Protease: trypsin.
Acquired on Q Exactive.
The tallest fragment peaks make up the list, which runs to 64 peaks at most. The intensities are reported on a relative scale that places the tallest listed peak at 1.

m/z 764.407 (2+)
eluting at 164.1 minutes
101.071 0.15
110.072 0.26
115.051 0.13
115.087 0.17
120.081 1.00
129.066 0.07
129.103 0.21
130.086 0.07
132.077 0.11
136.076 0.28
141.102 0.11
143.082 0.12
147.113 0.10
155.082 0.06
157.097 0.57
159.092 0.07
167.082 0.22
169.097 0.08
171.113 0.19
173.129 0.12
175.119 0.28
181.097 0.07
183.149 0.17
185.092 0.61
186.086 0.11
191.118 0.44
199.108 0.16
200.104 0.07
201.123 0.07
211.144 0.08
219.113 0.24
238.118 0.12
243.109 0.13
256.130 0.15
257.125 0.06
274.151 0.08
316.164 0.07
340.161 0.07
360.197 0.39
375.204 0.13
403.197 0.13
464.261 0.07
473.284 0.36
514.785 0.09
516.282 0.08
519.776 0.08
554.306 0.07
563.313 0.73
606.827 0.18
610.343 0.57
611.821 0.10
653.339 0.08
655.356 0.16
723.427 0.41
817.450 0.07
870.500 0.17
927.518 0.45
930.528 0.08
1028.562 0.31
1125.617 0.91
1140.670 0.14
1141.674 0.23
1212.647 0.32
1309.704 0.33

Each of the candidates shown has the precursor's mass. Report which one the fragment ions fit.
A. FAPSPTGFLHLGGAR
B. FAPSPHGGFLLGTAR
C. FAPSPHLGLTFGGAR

A, namely FAPSPTGFLHLGGAR.

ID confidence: 99%
Fragment assignments: 101.071 [int(GA-CO)]; 110.072 [Imm-H]; 115.051 [int(GG)]; 120.081 [Imm-F]; 129.066 [int(GA)]; 141.102 [int(AP-CO)]; 157.097 [int(PS-CO)]; 167.082 [int(PS-H2O)]; 169.097 [int(AP)]; 171.113 [int(LG)]; 175.119 [y1]; 181.097 [int(PT-H2O)]; 185.092 [int(PS)]; 186.086 [int(GGA)]; 191.118 [a2]; 199.108 [int(PT)]; 219.113 [b2]; 238.118 [int(APS-H2O)]; 256.130 [int(APS)]; 316.164 [b3]; 360.197 [y4]; 375.204 [a4]; 403.197 [b4]; 464.261 [y9^2]; 473.284 [y5]; 514.785 [y10^2]; 516.282 [int(PTGFL)]; 554.306 [y11-H2O^2]; 563.313 [y11^2]; 606.827 [y12^2]; 610.343 [y6]; 653.339 [int(PTGFLH)]; 655.356 [y13^2]; 723.427 [y7]; 870.500 [y8]; 927.518 [y9]; 1028.562 [y10]; 1125.617 [y11]; 1212.647 [y12]; 1309.704 [y13]